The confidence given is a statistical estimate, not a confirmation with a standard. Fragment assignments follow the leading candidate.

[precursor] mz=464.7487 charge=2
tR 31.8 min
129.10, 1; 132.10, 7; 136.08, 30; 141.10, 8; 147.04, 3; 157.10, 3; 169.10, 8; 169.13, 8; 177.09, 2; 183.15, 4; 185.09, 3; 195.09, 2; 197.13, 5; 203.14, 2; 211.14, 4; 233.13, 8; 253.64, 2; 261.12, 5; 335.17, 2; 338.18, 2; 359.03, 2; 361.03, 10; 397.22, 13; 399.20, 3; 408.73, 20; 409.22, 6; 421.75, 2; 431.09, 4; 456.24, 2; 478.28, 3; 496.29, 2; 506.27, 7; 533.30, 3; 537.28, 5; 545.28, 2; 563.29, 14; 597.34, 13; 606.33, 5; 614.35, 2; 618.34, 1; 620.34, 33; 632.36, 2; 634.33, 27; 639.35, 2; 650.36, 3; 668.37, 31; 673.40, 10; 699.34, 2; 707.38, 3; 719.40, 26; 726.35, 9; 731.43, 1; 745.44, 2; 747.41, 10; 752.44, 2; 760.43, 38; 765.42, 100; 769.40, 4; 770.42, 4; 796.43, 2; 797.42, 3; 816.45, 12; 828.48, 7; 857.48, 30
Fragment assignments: 132.10: y1; 203.14: y2; 397.22: y4; 496.29: y5; 597.34: y6; 668.37: y7; 765.42: y8; 261.12: b2; 335.17: b6^2+; 726.35: b7; 399.20: b8^2+; 650.36: y7-H2O; 747.41: y8-H2O; 233.13: a2; 141.10: internal PA-CO; 169.10: internal PA; 195.09: internal HG; 338.18: internal TVH; 506.27: internal PATVH; 563.29: internal PATVHG; 136.08: imm. Y
Match: YPATVHGAL, firm, 99%
Chemical formula: C43H65N11O12
Monoisotopic mass: 927.4814 Da
Precursor mass error: +1.5 ppm
Explained intensity: 47%
Cleavages seen: 8 of 8
Protein: Lysine-specific histone demethylase 1A (KDM1A, O60341)
Residues: 807-815
Protein's organism: Homo sapiens
Precursor neutral mass: 927.483 Da
Residues the ladder does not order: none

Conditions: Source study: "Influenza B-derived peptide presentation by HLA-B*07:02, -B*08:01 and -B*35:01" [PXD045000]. Sample from Homo sapiens. Conditions of this sample: strain: C1R.B*07:02; material: B-lymphoblastoid cells; genotype: transfected with HLA-B*07:02; treatment: uninfected; extract: HLA class I peptides immunopurified with W6/32 antibody; fraction: pool 2. The peptides were analyzed without enzymatic digestion. The peptides were measured on Q Exactive.